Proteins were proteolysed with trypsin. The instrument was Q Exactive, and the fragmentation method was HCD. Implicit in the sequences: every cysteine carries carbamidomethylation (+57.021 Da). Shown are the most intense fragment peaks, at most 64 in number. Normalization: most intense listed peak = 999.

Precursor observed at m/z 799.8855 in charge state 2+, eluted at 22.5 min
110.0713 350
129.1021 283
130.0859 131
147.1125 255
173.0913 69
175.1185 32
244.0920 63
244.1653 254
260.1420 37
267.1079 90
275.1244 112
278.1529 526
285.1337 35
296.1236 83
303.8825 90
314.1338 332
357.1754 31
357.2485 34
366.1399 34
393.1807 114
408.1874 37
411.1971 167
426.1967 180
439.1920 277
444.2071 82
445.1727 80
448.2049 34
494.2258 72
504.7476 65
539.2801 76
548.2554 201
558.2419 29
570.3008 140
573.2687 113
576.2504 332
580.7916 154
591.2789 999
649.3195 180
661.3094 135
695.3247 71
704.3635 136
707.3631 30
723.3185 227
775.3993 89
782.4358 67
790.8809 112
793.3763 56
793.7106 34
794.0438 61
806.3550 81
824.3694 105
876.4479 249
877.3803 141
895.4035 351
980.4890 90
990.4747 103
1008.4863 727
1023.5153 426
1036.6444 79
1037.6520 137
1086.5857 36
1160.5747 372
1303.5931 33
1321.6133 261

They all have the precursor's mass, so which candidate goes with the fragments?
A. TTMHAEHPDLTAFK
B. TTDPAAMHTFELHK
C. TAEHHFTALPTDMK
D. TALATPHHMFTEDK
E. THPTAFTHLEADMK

C fits best. Counting the matched b and y ions gives 1 for A, 1 for B, 23 for C, 2 for D and 5 for E.

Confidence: 99%
Peak assignments:
- H immonium, 110.0713
- y1-H2O, 129.1021
- y1-NH3, 130.0859
- y1, 147.1125
- b2, 173.0913
- y2-H2O, 260.1420
- int(EH), 267.1079
- int(HH), 275.1244
- y2, 278.1529
- int(HF), 285.1337
- int(PTD-H2O), 296.1236
- int(PTD), 314.1338
- y3, 393.1807
- a4, 411.1971
- b4, 439.1920
- int(PTDM), 445.1727
- b8^2+, 448.2049
- y4, 494.2258
- b9^2+, 504.7476
- a5, 548.2554
- b5-H2O, 558.2419
- y5-H2O, 573.2687
- b5, 576.2504
- y10^2+, 580.7916
- y5, 591.2789
- y11^2+, 649.3195
- b12^2+, 661.3094
- a6, 695.3247
- y6, 704.3635
- b6, 723.3185
- y7, 775.3993
- precursor-H2O^2+, 790.8809
- b7-H2O, 806.3550
- b7, 824.3694
- y8, 876.4479
- b8, 895.4035
- a9, 980.4890
- b9-H2O, 990.4747
- b9, 1008.4863
- y9, 1023.5153
- y10, 1160.5747
- b12-H2O, 1303.5931
- b12, 1321.6133